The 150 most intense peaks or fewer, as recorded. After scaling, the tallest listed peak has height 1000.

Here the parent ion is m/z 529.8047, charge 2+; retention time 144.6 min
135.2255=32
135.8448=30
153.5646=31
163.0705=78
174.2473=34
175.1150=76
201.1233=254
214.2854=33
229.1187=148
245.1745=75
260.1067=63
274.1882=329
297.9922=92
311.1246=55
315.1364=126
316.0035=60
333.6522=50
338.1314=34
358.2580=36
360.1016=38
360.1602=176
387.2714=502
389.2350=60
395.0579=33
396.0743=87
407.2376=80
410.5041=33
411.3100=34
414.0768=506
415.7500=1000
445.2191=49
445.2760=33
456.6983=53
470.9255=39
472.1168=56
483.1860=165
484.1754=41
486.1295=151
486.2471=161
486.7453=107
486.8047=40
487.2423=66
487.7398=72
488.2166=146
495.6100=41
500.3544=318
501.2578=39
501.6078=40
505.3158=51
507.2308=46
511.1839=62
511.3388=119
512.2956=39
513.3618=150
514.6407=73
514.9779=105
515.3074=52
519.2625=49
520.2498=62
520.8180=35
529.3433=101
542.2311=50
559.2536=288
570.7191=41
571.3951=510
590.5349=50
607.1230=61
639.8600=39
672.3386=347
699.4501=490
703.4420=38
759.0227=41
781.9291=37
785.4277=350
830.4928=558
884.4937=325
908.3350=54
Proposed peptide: DIMQALLVR
ID confidence: 0.99
Modified residues: none
Molecular formula: C46H83N13O13S
Calculated mass: 1057.5954 Da
Precursor mass error: -0.5 ppm
Intensity explained: 59%
Bonds covered: 7 of 8
Protein: Telomeric repeat-binding factor 2 (TERF2, Q15554)
Protein's organism: Homo sapiens
Order not shown by the fragments: D1-I2
Interpreted peaks: a2 = 201.1233, b2 = 229.1187, int MQ = 260.1067, y2 = 274.1882, b3 = 360.1602, y3 = 387.2714, y7-NH3++ = 407.2376, y7++ = 415.7500, b4 = 488.2166, y4 = 500.3544, b5-NH3 = 542.2311, b5 = 559.2536, y5 = 571.3951, b6 = 672.3386, y6 = 699.4501, b7 = 785.4277, y7 = 830.4928, b8 = 884.4937

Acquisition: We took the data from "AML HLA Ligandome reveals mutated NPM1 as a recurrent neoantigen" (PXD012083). Species of origin: Homo sapiens. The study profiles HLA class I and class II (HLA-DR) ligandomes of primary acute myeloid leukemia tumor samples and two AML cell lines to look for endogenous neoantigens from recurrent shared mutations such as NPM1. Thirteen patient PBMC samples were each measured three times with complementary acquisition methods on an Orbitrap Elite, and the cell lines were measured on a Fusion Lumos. Recorded for this sample: material: peripheral blood mononuclear cells; clinical group: acute myeloid leukemia; extract: HLA-bound peptides (immunoprecipitation). Take into account that no protease digestion was applied to these peptides. Fragmentation was carried out by CID.